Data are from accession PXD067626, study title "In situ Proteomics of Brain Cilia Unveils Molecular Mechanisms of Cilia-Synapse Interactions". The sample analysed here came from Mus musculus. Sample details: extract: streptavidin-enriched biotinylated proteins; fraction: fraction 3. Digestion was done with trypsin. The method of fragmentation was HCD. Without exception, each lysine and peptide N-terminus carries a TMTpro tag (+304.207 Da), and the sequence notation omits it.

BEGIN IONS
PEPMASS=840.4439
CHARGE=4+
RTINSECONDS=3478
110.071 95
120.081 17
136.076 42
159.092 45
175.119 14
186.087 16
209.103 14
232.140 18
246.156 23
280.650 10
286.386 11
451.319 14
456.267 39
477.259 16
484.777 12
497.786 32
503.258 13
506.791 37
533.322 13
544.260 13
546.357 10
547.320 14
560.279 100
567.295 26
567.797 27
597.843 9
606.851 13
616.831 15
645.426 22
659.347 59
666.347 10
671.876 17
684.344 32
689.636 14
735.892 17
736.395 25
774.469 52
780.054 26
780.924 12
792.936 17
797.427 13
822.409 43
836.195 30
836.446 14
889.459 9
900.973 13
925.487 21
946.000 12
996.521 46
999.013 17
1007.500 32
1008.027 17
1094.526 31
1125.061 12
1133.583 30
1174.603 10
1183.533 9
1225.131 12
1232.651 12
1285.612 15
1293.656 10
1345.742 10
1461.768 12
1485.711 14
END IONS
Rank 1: LQVEHTVTEEITDVDLVHAQIHVSEGR
How sure: almost certain, 99%
Chemical formula: C139[13C]7H237N39[15N]2O49; Error: -0.7 ppm; Intensity explained: 48%; Bonds covered: 16 of 26; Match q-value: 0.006; Measured neutral mass: 3357.746 Da
Fragment annotation:
110.071 → imm(H)
175.119 → y1
209.103 → int. HA
232.140 → y2
456.267 → b5^2
497.786 → b6-H2O^2
506.791 → b6^2
546.357 → b2
547.320 → b7-H2O^2
567.295 → y10^2
567.797 → y10^2 iso1
597.843 → b8-H2O^2
606.851 → b8^2
616.831 → y11^2
645.426 → b3
684.344 → y6
735.892 → b10^2
736.395 → b10^2 iso1
774.469 → b4
797.427 → y7
836.195 → precursor-NH3^4
836.446 → precursor-NH3^4 iso1
925.487 → y8
996.521 → y9
999.013 → b15-NH3^2
1133.583 → y10
1232.651 → y11
1345.742 → y12